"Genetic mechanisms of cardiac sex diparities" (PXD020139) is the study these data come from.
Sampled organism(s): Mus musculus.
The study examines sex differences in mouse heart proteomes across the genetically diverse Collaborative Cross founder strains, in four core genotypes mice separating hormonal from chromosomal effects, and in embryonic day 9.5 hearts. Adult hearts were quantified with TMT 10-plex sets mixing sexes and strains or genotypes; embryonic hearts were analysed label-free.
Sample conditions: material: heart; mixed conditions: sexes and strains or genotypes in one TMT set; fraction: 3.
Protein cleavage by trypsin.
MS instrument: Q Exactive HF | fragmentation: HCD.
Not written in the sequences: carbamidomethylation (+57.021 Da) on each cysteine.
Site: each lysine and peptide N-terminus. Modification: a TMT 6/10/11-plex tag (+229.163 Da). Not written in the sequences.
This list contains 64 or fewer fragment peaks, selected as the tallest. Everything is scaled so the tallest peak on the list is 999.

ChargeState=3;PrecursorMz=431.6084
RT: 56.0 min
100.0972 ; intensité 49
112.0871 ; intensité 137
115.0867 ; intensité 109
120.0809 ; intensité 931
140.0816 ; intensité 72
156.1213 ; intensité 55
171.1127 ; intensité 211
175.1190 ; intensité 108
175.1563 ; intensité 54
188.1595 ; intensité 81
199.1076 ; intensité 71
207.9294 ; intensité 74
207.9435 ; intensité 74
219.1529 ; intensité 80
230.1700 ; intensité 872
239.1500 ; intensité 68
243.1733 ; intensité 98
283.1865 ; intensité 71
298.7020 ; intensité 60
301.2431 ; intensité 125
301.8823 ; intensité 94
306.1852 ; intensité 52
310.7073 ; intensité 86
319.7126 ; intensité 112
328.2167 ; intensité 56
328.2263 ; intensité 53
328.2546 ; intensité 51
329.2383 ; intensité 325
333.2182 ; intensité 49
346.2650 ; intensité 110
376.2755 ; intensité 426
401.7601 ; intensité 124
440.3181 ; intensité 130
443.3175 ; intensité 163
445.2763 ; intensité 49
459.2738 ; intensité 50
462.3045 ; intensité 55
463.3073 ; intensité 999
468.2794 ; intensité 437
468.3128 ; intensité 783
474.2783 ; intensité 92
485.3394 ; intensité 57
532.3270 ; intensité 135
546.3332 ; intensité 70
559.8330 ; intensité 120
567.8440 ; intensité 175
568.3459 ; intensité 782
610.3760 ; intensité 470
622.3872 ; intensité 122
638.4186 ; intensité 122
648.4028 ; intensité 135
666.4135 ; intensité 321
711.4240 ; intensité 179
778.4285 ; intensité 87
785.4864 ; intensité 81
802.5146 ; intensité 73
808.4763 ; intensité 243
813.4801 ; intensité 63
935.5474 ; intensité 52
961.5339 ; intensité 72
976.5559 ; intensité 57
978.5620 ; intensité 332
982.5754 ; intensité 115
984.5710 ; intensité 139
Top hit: VRPTFSK [99%]
Modifications: only the fixed ones | Chemical formula: C54[13C]8H103N13[15N]2O14 | Mass error: +1.2 ppm | Explained intensity: 56% | Cleavages seen: 6 of 6 | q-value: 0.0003 | From protein: Myotilin (Myot, Q9JIF9) | Order not shown by the fragments: none
Assigned peaks:
y(2)	463.3073
imm F	120.0809
cleaved tag	230.1700
b(2)-NH3	468.3128
y(3)	610.3760
y(1)	376.2755
b(1)	329.2383
b(4)-NH3	666.4135
y(5)	808.4763
int. PT-CO	171.1127
y(4)	711.4240
imm R-NH3	112.0871
a(1)	301.2431
b(2)++	243.1733
y(6)-NH3++	474.2783
b(3)-NH3++	283.1865
int. PT	199.1076
b(5)-NH3	813.4801
b(2)	485.3394
b(6)++	459.2738
b(4)-H2O++	333.2182